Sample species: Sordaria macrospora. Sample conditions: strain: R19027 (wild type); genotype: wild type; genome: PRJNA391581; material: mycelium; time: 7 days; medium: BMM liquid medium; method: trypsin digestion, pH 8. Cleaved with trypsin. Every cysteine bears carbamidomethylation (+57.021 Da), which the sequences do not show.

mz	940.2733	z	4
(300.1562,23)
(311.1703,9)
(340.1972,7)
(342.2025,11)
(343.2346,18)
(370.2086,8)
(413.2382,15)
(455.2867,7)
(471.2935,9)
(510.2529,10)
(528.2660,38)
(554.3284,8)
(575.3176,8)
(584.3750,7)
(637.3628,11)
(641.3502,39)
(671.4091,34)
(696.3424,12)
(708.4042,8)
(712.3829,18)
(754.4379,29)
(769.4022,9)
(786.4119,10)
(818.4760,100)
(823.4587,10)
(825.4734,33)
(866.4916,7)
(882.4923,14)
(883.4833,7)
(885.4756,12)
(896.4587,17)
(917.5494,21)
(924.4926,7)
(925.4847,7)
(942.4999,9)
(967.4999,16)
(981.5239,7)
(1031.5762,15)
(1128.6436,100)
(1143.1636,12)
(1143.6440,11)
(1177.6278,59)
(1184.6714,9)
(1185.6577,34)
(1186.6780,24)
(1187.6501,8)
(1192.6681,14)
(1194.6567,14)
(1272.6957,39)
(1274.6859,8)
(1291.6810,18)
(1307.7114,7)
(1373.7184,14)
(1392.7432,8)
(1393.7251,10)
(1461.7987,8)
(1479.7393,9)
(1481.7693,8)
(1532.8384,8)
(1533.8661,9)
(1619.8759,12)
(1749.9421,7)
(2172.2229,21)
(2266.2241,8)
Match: ADILDILAGPSKPVAASKPATPGLTTSGPNVFSLQVPK
Probability: 0.99
Elemental formula: C170H281N43O52; Calculated monoisotopic mass: 3757.0666 Da; Share of listed intensity explained: 68%; Protein: Uncharacterized protein (SMACR_00137, A0A8S8ZMI0); Location: 297-334; Observed mass: 3757.064 Da; Order not shown by the fragments: A1-I3, P10-K12, P13-S17, K18-T25, V36-K38
Assignments: 1128.64 = y10, 818.48 = y7, 1177.63 = b12-NH3, 641.35 = b6, 1272.70 = y12, 528.27 = b5, 1185.66 = y11, 671.41 = y6, 825.47 = b8, 754.44 = b7, 300.16 = b3, 917.55 = y8, 343.23 = y3, 1031.58 = y9, 413.24 = b4, 1373.72 = y13, 882.49 = b9, 1194.66 = b12, 1619.88 = b17, 342.20 = internal DIL, 637.36 = b13-H2O++, 510.25 = b5-H2O, 471.29 = y4, 1184.67 = b25-NH3++, 311.17 = internal PNV, 554.33 = internal PVAASK, 370.21 = internal GPSK, 1274.69 = b13-NH3, 1461.80 = b31-H2O++, 455.29 = internal ILDI, 584.38 = y5